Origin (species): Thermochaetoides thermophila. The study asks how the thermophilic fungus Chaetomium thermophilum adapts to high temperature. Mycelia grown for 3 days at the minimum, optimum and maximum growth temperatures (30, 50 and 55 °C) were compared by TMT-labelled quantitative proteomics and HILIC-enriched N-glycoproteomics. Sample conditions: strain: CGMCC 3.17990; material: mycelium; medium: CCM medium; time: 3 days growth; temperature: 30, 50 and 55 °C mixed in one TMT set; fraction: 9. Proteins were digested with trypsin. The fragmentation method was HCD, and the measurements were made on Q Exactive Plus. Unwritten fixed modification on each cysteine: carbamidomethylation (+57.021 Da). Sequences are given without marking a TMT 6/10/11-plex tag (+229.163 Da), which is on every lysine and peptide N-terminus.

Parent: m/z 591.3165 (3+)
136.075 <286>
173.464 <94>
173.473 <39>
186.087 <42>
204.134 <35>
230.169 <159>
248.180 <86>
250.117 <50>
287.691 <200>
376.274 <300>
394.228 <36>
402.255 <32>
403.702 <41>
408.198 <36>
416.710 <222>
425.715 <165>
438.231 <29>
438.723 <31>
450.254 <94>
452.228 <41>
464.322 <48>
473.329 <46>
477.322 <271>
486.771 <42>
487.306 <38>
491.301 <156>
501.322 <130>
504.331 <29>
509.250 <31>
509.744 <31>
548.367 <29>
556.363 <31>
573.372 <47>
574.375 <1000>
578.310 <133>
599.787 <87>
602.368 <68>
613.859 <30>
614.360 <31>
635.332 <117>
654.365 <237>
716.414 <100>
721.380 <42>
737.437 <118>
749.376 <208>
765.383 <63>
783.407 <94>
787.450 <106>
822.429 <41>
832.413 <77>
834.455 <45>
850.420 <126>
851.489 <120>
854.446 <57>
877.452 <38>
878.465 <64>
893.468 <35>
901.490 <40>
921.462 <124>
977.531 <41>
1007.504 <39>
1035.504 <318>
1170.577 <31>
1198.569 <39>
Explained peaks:
* 574.375 = y3
* 1035.504 = b8
* 376.274 = y1
* 136.075 = immonium Y
* 477.322 = y2
* 749.376 = b5
* 287.691 = y3++
* 230.169 = tag ion
* 578.310 = b3
* 850.420 = b6
* 921.462 = b7
* 737.437 = y4
* 635.332 = b4
* 450.254 = b2
* 832.413 = b6-H2O
* 834.455 = y5-NH3
* 721.380 = a5
* 186.087 = internal-QG
* 822.429 = a6
* 1007.504 = a8
* 1198.569 = b9
* 893.468 = a7
* 1170.577 = a9
* 556.363 = y3-H2O
Proposed peptide: GYQGNTANYPTK
Conf.: 0.99
Explained intensity: 59%; Species: Chaetomium thermophilum; Observed mass: 1770.928 Da